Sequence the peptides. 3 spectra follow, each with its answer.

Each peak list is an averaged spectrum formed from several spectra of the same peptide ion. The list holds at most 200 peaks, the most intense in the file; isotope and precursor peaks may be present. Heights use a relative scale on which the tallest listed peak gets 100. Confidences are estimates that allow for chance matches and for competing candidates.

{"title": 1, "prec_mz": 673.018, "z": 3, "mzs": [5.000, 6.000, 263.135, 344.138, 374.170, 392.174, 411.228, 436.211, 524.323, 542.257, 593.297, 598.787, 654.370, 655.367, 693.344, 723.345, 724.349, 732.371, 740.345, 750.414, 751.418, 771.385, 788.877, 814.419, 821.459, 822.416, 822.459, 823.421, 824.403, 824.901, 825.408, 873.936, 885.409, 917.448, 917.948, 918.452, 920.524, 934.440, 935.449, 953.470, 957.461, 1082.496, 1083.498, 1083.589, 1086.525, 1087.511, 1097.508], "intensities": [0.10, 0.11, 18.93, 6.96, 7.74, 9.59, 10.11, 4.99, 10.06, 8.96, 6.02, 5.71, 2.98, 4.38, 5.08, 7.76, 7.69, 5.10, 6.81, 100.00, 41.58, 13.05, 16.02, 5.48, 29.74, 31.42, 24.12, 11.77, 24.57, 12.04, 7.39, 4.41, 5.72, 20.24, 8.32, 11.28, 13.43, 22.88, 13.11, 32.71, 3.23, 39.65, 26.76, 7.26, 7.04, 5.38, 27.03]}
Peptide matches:
* LN[Deamidated]DIVGSAYYVAPEVLHR (prob. 0.90)
Modifications: deamidation on N2
Chemical formula: C92H141N23O28
Calculated mass: 2016.0316 Da
Bond coverage: 7 of 17
Fragment ions: 750.414: y6+ | 751.418: y6+ M+1 | 821.459: y7+ | 1097.508: b10+ | 822.459: y7+ M+1 | 934.440: b9+ | 263.135: YV internal | 920.524: y8+ | 935.449: b9+ M+1 | 771.385: b8+ | 411.228: y7++ | 524.323: y4+ | 1083.589: y9+ | 344.138: b3+

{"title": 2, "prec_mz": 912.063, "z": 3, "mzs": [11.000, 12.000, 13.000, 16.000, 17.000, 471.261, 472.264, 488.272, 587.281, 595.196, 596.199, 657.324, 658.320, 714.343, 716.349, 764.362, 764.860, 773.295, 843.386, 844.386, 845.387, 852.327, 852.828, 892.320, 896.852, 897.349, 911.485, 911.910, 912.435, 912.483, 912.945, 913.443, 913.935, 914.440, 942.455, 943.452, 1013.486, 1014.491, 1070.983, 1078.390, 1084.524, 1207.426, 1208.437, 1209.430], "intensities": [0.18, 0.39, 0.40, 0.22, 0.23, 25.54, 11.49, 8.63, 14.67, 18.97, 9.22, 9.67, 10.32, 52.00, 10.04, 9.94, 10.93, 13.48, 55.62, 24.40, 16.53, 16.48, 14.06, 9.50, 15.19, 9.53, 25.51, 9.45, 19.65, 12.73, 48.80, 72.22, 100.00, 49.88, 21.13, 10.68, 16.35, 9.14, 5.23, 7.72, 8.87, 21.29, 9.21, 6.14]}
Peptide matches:
* MSSSSDPEADAEPTSASAAVEGADPAQR (prob. 0.90)
Modifications: none
Chemical formula: C108H172N32O49S
Calculated mass: 2733.1672 Da
Bond coverage: 11 of 27
Fragment ions: 843.386: y8+ | 714.343: y7+ | 471.261: y4+ | 844.386: y8+ M+1 | 1207.426: b12+ | 942.455: y9+ | 595.196: b6+ | 845.387: y8+ M+2 | 1013.486: y10+ | 472.264: y4+ M+1 | 764.860: y16++ M+1 | 943.452: y9+ M+1 | 764.362: y16++ | 657.324: y6+ | 892.320: b9+ | 596.199: b6+ M+1 | 1208.437: b12+ M+1 | 1014.491: y10+ M+1 | 1084.524: y11+ | 1078.390: b11+ | 1209.430: b12+ M+2

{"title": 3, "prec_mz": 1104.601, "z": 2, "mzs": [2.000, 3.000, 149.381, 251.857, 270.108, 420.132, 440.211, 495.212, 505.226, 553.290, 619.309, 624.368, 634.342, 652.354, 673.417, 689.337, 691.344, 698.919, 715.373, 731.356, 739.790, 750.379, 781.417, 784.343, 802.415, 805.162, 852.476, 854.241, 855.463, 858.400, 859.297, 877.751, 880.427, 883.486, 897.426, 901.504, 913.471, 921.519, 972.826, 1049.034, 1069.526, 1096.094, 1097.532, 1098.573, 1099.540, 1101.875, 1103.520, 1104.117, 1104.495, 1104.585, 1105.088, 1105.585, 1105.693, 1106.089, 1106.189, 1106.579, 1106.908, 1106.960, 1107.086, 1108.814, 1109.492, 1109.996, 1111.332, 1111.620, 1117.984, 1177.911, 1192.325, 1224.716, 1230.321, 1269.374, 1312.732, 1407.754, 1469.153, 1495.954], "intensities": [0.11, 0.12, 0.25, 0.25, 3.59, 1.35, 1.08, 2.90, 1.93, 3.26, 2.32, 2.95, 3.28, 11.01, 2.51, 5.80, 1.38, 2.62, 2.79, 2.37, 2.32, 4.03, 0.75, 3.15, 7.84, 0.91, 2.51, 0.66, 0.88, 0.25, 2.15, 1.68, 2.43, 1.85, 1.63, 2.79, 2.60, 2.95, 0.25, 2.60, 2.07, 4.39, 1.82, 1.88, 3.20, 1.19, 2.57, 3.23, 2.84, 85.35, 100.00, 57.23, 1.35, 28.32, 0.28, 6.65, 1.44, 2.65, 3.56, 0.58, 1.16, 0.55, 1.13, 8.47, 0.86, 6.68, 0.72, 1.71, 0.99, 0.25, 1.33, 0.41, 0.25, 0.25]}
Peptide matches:
* LPDGGLVNMSLPIVLAIGDADK (prob. 0.90)
Modifications: none
Chemical formula: C98H166N24O31S
Calculated mass: 2207.1872 Da
Bond coverage: 11 of 21
Fragment ions: 1105.088: precursor++ M+1 | 1104.585: precursor++ | 1105.585: precursor++ M+2 | 1106.089: precursor++ M+3 | 652.354: b7+ | 1111.620: y11+ | 802.415: y8+ | 689.337: y7+ | 1096.094: precursor-NH3++ | 270.108: PDG internal | 634.342: b7-H2O+ | 553.290: b6+ | 624.368: a7+ | 901.504: y9+ | 913.471: y18++ | 880.427: b9-NH3+ | 505.226: y5+ | 883.486: y9-H2O+ | 1097.532: b11+ | 1224.716: y12+ | 897.426: b9+ | 440.211: b5+

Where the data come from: The sample is from Zea mays. MS2 fragmentation method: CID.